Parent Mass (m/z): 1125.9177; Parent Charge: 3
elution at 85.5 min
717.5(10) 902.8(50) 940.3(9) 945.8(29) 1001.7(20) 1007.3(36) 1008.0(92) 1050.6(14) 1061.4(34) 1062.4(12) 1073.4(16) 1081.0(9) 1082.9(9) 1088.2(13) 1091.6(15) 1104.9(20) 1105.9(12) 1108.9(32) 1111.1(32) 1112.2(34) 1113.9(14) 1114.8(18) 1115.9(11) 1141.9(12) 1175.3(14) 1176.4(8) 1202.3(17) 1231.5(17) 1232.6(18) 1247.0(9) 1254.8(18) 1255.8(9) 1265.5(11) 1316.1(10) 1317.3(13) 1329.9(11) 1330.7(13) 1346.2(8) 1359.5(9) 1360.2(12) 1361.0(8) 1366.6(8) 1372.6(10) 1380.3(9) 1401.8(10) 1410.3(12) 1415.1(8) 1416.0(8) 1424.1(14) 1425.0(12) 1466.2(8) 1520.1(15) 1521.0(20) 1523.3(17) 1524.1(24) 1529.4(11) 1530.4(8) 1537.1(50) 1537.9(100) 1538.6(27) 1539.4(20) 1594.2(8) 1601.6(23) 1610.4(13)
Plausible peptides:
* LLEGEESRINLPIQTFSALNFRETSPEQR with an M+1 precursor: 50%
* LLEGEESRINLPIQTFSALN[Deamidated]FRETSPEQR: 10%
* LLEGEESRINLPIQ[Deamidated]TFSALNFRETSPEQR: 10%
Measured neutral mass: 3374.731 Da (M+1 peak)
Peak identities under the best match:
717.5	y6
1007.3	y26^3
1061.4	y18^2
1088.2	y28^3
1113.9	b20^2
1231.5	y21^2
1254.8	b11
1255.8	b11 M+1
1265.5	b22^2
1329.9	b23^2
1380.3	b24^2
1424.1	b25^2
1537.1	b27^2

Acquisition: Species sampled: Mus musculus. Enzyme used for proteolysis: trypsin. Fragmentation by CID; spectra measured on LTQ Orbitrap Elite. Fragment m/z values are accurate only to about 0.5.